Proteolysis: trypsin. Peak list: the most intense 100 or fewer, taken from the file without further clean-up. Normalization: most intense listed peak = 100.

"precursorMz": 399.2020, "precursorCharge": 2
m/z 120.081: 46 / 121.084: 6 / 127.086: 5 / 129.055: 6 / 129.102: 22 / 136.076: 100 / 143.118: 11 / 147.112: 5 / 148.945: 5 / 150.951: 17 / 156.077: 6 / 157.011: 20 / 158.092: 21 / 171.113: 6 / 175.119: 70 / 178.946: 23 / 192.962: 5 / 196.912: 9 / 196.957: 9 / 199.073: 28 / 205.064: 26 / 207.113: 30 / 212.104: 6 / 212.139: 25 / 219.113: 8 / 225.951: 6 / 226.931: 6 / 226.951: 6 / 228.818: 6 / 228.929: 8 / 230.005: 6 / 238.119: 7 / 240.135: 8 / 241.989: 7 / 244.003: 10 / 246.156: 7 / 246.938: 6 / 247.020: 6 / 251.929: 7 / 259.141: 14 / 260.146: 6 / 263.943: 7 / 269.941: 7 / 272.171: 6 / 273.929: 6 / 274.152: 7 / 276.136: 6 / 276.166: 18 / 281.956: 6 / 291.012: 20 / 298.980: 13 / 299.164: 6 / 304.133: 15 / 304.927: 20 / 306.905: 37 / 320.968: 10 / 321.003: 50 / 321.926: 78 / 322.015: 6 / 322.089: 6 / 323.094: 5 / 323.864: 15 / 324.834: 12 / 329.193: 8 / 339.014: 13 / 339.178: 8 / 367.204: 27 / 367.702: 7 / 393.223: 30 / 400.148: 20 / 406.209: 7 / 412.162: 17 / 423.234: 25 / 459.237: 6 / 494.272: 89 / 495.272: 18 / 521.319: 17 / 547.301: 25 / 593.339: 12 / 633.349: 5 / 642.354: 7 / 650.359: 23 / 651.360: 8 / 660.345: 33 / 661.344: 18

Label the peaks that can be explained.
- 175.119: y1
- 276.166: y2
- 423.234: y3
- 494.272: y4
- 593.339: y5
- 650.359: y6
- 205.064: b2
- 304.133: b3
- 158.092: y1-NH3
- 259.141: y2-NH3
- 406.209: y3-NH3
- 240.135: b3-CH4SO
- 276.136: a3
- 367.204: p-CH4SO++
- 120.081: immonium F
- 121.084: immonium F isotope
- 367.702: p-CH4SO++ isotope
- 495.272: y4 isotope
- 651.360: y6 isotope

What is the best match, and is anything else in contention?
- M(+15.99)GVAFTR - 99%